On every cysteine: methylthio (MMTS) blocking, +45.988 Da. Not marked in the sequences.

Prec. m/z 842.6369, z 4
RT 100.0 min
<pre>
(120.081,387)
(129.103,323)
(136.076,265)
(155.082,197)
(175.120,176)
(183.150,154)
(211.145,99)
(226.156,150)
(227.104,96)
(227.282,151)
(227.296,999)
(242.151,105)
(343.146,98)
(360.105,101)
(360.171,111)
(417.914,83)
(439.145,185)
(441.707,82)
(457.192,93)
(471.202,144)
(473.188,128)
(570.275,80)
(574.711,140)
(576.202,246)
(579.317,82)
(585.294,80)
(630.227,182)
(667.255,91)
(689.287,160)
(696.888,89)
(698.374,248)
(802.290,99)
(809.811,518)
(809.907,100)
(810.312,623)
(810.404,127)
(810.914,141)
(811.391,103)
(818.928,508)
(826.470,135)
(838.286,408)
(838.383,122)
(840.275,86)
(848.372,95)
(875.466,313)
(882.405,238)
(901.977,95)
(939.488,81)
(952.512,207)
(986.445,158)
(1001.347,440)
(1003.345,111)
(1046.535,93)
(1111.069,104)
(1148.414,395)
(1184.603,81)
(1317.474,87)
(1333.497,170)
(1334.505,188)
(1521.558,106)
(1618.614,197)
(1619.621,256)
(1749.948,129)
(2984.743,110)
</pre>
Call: KPETEIKPLQLDEDLPGMGQFYCLHCDR
Estimated confidence: confident, 99%
Modified residues: only the fixed ones
Chemical formula: C145H227N37O45S5
Calculated monoisotopic mass: 3366.5215 Da
Intensity explained: 71%
Bond coverage: 18 of 27
Neutral mass: 3366.518 Da
Fragment matches: 120.081 is F immonium; 136.076 is Y immonium; 155.082 is int PG; 175.120 is y1; 183.150 is int PL-CO; 211.145 is int PL; 226.156 is b2; 227.104 is int PE; 242.151 is int LQ; 343.146 is int PGMG; 360.105 is int DED; 439.145 is y3; 457.192 is int PETE; 471.202 is int PGMGQ; 473.188 is int LDED; 570.275 is int PETEI; 574.711 is y8²⁺; 576.202 is y4; 585.294 is b5; 630.227 is y9-NH3²⁺; 667.255 is y10²⁺; 689.287 is y5; 696.888 is b12²⁺; 698.374 is b6; 809.811 is y13²⁺; 810.312 is y13²⁺ iso1; 810.404 is b14-NH3²⁺; 818.928 is b14²⁺; 826.470 is b7; 838.286 is y6; 838.383 is prec-NH3⁴⁺; 875.466 is b15²⁺; 952.512 is b17²⁺; 1001.347 is y7; 1046.535 is b19²⁺; 1148.414 is y8; 1333.497 is y10; 1334.505 is y10 iso1; 1521.558 is y12; 1618.614 is y13; 1619.621 is y13 iso1; 1749.948 is b15

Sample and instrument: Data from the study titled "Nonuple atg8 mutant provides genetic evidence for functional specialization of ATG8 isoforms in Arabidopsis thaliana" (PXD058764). Organism(s): Arabidopsis thaliana. Recorded for this sample: strain: Col-0; material: seedlings, 7-day-old; extract: streptavidin pull-down of biotinylated proteins, on-bead trypsin digest. Digestion was done with trypsin. Fragmentation was carried out by HCD, with Orbitrap Exploris 480 as the instrument.